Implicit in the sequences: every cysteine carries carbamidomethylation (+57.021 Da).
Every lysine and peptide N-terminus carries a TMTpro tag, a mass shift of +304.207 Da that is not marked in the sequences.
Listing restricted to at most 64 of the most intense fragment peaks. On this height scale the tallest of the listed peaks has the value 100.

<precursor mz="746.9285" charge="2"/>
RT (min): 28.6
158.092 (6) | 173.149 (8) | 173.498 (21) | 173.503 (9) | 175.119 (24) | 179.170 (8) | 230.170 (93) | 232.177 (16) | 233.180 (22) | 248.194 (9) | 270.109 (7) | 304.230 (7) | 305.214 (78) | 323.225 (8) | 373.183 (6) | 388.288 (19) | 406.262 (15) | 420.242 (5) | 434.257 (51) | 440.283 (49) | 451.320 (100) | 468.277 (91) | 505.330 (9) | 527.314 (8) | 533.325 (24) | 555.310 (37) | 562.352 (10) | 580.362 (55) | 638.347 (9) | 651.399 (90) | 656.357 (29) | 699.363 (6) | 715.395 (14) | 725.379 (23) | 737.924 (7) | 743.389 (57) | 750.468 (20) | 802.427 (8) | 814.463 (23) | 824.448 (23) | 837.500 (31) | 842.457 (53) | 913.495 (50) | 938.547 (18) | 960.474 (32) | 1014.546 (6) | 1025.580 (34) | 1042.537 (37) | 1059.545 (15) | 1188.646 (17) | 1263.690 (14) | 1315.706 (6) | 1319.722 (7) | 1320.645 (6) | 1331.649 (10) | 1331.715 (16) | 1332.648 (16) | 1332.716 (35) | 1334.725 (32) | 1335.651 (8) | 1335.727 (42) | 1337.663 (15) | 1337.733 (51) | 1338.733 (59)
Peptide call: YSTSVAEK
Est. probability: 99%
Monoisotopic mass: 1491.8430 Da; Matched intensity: 56%; Bonds covered: 7 of 7; From protein: Rab11 family-interacting protein 2 (Rab11fip2, A0A8I6A8W0); Residues: 47-54; Observed mass: 1491.842 Da
Fragment matches: {"451.320": "y1 +K", "580.362": "y2 +E", "651.399": "y3 +A", "750.468": "y4 +V", "837.500": "y5 +S", "938.547": "y6 +T", "1025.580": "y7 +S", "468.277": "b1 +Y", "555.310": "b2 +S", "656.357": "b3 +T", "743.389": "b4 +S", "842.457": "b5 +V", "913.495": "b6 +A", "1042.537": "b7 +E", "562.352": "y2-18", "638.347": "b3-18", "725.379": "b4-18", "824.448": "b5-18", "440.283": "a1", "527.314": "a2", "715.395": "a4", "814.463": "a5", "1014.546": "a7", "737.924": "precursor-18^2", "305.214": "whole tag"}

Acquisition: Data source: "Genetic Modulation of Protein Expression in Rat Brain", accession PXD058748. This one is from Rattus norvegicus. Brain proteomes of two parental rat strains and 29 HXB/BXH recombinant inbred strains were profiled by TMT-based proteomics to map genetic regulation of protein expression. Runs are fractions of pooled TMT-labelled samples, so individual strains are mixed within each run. Conditions of this sample: material: whole brain. Digested with trypsin. Spectra were recorded on Orbitrap Fusion using HCD fragmentation.